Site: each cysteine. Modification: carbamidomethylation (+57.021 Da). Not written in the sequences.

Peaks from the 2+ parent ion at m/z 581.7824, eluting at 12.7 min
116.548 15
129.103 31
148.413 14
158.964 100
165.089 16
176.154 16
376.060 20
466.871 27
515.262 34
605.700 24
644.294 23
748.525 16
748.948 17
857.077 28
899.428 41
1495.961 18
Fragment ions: {"y(5)": 515.26, "y(6)": 644.29}
Candidate sequences:
  KAATM(ox)EGGPER | toss-up
Neutral mass: 1161.550 Da

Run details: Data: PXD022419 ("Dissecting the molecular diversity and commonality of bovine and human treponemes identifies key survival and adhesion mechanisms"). Conditions of this sample: material: cell pellet. The digest was prepared with trypsin. Acquired on Q Exactive.